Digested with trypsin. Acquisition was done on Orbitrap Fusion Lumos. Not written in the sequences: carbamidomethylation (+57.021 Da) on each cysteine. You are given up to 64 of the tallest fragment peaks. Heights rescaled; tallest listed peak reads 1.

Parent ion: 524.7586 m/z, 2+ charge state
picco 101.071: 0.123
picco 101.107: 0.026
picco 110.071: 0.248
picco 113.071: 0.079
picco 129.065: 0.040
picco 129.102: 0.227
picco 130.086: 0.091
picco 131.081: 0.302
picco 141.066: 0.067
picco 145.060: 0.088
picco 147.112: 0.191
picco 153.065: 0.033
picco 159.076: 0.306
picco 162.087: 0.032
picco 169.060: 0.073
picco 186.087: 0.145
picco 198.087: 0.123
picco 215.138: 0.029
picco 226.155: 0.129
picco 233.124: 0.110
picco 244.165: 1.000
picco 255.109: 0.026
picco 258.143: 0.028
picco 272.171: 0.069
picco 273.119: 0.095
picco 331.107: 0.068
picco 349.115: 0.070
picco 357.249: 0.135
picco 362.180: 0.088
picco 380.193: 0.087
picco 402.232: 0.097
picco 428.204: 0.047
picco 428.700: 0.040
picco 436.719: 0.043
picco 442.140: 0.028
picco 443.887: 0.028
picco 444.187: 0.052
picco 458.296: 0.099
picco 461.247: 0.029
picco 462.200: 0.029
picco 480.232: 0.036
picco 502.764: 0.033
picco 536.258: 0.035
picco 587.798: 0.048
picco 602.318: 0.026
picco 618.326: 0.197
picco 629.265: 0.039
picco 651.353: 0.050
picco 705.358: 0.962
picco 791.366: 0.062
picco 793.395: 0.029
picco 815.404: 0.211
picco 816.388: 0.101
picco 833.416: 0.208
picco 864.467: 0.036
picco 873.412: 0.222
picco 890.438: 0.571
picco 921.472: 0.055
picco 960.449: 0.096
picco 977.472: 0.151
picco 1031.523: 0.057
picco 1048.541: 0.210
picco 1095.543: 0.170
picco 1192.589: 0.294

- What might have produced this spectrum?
  ASGQSCTLPK
Certainty: 0.99

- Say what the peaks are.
  101.071 (immonium Q), 101.107 (immonium K), 129.102 (y1-H2O), 130.086 (y1-NH3), 131.081 (a2), 141.066 (b2-H2O), 145.060 (SG internal), 147.112 (y1), 159.076 (b2), 186.087 (GQ internal), 198.087 (b3-H2O), 215.138 (TL internal), 226.155 (y2-H2O), 244.165 (y2), 255.109 (SGQ-H2O internal), 273.119 (SGQ internal), 331.107 (SCT-H2O internal), 349.115 (SCT internal), 357.249 (y3), 436.719 (y8-H2O^2), 458.296 (y4), 462.200 (SCTL internal), 480.232 (y9-H2O^2), 618.326 (y5), 705.358 (y6), 815.404 (y7-H2O), 816.388 (y7-NH3), 833.416 (y7), 873.412 (y8-NH3), 890.438 (y8), 960.449 (y9-NH3), 977.472 (y9)